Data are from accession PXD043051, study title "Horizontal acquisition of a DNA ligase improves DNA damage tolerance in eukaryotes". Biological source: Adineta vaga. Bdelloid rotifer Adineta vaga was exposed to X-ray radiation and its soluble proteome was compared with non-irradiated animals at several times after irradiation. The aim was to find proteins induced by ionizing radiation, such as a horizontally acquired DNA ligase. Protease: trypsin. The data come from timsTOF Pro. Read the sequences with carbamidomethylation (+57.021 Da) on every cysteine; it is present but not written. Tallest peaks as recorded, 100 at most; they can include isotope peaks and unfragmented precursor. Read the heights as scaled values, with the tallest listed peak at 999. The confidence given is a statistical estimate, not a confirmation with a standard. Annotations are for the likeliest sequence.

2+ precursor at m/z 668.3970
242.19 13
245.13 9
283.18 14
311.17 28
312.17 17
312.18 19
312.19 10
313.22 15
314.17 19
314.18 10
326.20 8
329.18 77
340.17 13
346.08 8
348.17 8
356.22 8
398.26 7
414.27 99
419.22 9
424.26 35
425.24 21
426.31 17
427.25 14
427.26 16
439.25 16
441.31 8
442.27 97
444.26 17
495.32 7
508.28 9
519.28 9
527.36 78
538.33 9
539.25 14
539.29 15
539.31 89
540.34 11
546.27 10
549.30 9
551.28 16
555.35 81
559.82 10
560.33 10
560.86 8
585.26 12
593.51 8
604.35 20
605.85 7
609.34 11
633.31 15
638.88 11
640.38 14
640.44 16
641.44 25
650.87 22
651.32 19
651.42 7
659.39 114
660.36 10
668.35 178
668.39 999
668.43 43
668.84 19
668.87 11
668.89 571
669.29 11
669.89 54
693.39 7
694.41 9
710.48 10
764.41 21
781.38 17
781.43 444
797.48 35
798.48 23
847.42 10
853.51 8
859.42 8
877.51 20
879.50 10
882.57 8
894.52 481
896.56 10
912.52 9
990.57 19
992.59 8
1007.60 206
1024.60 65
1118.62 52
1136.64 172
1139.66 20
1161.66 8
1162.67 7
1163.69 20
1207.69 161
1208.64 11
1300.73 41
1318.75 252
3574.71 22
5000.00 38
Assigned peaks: 668.39 -> precursor(2+), 894.52 -> y7, 781.43 -> y6, 1007.60 -> y8, 1136.64 -> y9, 1207.69 -> y10, 659.39 -> precursor-H2O(2+), 414.27 -> a4, 442.27 -> b4, 539.31 -> y4, 555.35 -> b5, 527.36 -> a5, 329.18 -> b3, 1024.60 -> b9, 1118.62 -> y9-H2O, 424.26 -> b4-H2O, 797.48 -> b7, 311.17 -> b3-H2O, 798.48 -> b7 isotope, 425.24 -> b4-NH3, 764.41 -> y6-NH3, 877.51 -> y7-NH3, 604.35 -> y10(2+), 990.57 -> y8-NH3, 651.32 -> y5-NH3, 439.25 -> y7-NH3(2+), 559.82 -> y9-H2O(2+), 538.33 -> b5-NH3, 1161.66 -> b10, 326.20 -> b6-NH3(2+), 356.22 -> internal EIL, 1162.67 -> b10 isotope
Peptide call: KAEILLENLHR [confident, 99%]
PTMs: none; Molecular formula: C59H102N18O17; Precursor error: +9.3 ppm; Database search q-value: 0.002; Observed mass: 1334.779 Da; Order not fixed by the main ion series: L6-E7, N8-L9